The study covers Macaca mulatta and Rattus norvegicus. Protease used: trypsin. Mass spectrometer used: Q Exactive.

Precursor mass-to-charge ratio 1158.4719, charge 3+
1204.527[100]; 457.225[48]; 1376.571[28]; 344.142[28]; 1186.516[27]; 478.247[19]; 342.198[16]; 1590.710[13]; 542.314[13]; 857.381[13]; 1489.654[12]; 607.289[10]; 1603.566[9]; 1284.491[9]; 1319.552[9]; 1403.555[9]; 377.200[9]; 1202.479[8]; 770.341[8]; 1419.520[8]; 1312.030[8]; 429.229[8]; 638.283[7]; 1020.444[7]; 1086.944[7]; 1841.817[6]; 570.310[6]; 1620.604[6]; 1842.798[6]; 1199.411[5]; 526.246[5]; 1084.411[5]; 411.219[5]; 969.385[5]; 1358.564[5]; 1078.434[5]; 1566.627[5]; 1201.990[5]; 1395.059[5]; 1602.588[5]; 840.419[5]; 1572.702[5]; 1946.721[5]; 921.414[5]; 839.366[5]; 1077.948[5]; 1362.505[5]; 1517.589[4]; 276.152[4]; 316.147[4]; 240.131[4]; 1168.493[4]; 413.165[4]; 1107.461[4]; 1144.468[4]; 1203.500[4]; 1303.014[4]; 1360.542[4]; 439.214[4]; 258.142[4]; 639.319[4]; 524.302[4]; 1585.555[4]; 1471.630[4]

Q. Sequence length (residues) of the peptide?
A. Length: 31 residues.

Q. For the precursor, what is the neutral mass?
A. By the relation M = (m/z − 1.00728) × 3, M is 3472.394 Da.

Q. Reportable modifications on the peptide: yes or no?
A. Yes: phosphorylation on S6.

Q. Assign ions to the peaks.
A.
276.15: y2 +EK
377.20: y3 +T
478.25: y4 +T
607.29: y5 +E
770.34: y6 +Y
857.38: y7 +S
1020.44: y8 +Y
1107.46: y9 +S
1204.53: y10 +P
1319.55: y11 +D
1376.57: y12 +G
1489.65: y13 +L
1590.71: y14 +T
1841.82: y17 +GGH
921.41: y17^2
1086.94: y20^2 +SED
1144.47: y21^2 +D
1201.99: y22^2 +D
1312.03: y24^2 +GY
342.20: b3 +LLD
457.23: b4 +D
570.31: b5 +I
258.14: y2-18
839.37: y7-18
1186.52: y10-18
1358.56: y12-18
1471.63: y13-18
1572.70: y14-18
1077.95: y20-18^2
1078.43: y20-17^2
1303.01: y24-18^2
1360.54: y25-17^2
1403.56: y26-98^2
1517.59: y28-98^2
439.21: b4-18
639.32: b6-98
1203.50: b11-98
429.23: a4
542.31: a5
344.14: int LDD

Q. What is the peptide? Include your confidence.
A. LLDDIS(ph)NGYDDSEDGGHTLGDPSYSYETTEK
Conf.: 90%
Other possibilities: LLDDISNGYDDS(ph)EDGGHTLGDPSYSYETTEK - 10%

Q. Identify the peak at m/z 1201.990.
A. m/z 1201.990 represents y22^2, namely the last 22 residues (DDSEDGGHTLGDPSYSYETTEK), charge 2+.

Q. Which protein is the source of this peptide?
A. Microtubule-associated protein 1B (EGK_16567, G7MU92, Macaca mulatta), residues 1983 to 2013 (other genes whose proteins hold it: 1).

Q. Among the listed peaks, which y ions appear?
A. y2, y3, y4, y5, y6, y7, y8, y9, y10, y11, y12, y13, y14, y17, y20, y21, y22 and y24.

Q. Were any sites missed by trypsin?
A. Missed sites: 0.